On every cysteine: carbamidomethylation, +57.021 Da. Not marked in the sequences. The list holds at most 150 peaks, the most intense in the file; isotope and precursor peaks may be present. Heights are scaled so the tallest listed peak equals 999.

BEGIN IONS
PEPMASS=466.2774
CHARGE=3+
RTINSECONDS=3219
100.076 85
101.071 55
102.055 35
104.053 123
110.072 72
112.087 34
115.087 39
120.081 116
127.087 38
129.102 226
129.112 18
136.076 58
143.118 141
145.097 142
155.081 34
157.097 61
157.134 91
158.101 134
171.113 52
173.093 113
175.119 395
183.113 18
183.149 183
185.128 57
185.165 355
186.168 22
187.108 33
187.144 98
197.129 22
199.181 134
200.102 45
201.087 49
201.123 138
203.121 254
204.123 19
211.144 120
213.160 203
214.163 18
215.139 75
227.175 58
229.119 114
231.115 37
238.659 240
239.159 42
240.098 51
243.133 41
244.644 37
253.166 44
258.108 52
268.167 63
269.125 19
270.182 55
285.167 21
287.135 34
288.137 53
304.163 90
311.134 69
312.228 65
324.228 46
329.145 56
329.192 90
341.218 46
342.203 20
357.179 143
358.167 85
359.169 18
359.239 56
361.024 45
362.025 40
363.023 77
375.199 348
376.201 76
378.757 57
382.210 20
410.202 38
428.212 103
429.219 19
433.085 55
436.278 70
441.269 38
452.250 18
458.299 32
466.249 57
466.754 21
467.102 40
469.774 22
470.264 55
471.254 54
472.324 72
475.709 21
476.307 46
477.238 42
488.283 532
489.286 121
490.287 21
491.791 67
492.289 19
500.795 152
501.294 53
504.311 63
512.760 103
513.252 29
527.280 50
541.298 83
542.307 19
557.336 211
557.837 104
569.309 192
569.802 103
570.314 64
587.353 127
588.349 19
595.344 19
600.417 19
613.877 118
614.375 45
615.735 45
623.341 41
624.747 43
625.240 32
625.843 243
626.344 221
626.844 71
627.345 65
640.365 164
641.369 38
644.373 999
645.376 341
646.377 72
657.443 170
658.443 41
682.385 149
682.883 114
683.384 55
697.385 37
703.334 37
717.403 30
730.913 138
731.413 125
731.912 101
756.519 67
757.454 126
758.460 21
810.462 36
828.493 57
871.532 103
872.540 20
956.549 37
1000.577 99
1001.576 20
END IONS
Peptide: VIVEQAIGVLAER
Estimated confidence: very high
Mods: none | Error: +1.3 ppm | Share of listed intensity explained: 40% | Backbone bonds with an ion: 11 of 12 | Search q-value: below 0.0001 | Source protein: ANTAR domain-containing protein (FRAAL6040, Q0RD10) | Residues: 488-500 | Neutral mass: 1395.810 Da
Fragment matches:
  101.071 imm Q
  102.055 imm E
  112.087 imm R-NH3
  129.112 imm R
  175.119 y1
  185.165 a2
  186.168 a2 13C
  213.160 b2
  214.163 b2 13C
  244.644 y4^2
  270.182 internal IGV
  287.135 y2-NH3
  304.163 y2
  311.134 internal EQA-H2O
  312.228 b3
  329.145 internal EQA
  341.218 internal AIGV
  342.203 internal IVE
  357.179 internal VEQ
  358.167 y3-NH3
  359.169 y3-NH3 13C
  375.199 y3
  376.201 y3 13C
  428.212 internal VEQA
  429.219 internal VEQA 13C
  441.269 b4
  469.774 y9-H2O^2
  470.264 y4-H2O
  471.254 y4-NH3
  488.283 y4
  489.286 y4 13C
  490.287 y4 13C2
  587.353 y5
  623.341 b6-NH3
  640.365 b6
  641.369 b6 13C
  644.373 y6
  645.376 y6 13C
  646.377 y6 13C2
  757.454 y7
  758.460 y7 13C
  810.462 b8
  828.493 y8
  956.549 y9

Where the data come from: Species sampled: Frankia alni ACN14a. Conditions of this sample: strain: ACN14a. Digestion: trypsin. Instrument | Q Exactive.